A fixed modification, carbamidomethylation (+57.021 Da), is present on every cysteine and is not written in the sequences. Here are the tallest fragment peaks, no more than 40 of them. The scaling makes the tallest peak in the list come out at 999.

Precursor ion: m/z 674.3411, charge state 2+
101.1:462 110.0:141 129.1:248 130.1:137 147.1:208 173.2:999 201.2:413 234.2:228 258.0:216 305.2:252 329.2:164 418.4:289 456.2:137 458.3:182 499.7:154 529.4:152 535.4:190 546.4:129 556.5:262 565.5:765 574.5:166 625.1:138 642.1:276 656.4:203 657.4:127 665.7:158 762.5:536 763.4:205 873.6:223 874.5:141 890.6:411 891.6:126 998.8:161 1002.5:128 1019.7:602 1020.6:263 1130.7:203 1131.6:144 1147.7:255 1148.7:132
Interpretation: SLQEQSEQLASK, probability 0.99
Elemental formula: C55H94N16O23
Calculated mass: 1346.6678 Da
Error: -0.1 ppm
Intensity explained: 77%
Bonds covered: 9 of 11
Protein's organism: Toxoplasma gondii
Observed mass: 1346.668 Da
Peak annotations: [(129.1, "y1-H2O"), (147.1, "y1"), (173.2, "a2"), (201.2, "b2"), (234.2, "y2"), (305.2, "y3"), (329.2, "b3"), (418.4, "y4"), (458.3, "b4"), (529.4, "y5-NH3"), (546.4, "y5"), (565.5, "y10-H2O^2"), (574.5, "y10^2"), (656.4, "b6-NH3"), (665.7, "precursor-H2O^2"), (762.5, "y7"), (763.4, "y7 M+1"), (873.6, "y8-NH3"), (874.5, "y8-NH3 M+1"), (890.6, "y8"), (891.6, "y8 M+1"), (1002.5, "y9-NH3"), (1019.7, "y9"), (1020.6, "y9 M+1"), (1130.7, "y10-NH3"), (1131.6, "y10-NH3 M+1"), (1147.7, "y10"), (1148.7, "y10 M+1")]

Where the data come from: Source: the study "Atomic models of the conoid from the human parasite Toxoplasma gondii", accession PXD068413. Sampled organism(s): Toxoplasma gondii. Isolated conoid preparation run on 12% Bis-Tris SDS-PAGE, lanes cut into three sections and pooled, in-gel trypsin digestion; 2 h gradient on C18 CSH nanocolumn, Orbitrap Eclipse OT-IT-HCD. Peptides were produced with trypsin as the protease. The peptides were measured on Orbitrap Eclipse. Expect fragment mass errors of up to 0.5 m/z.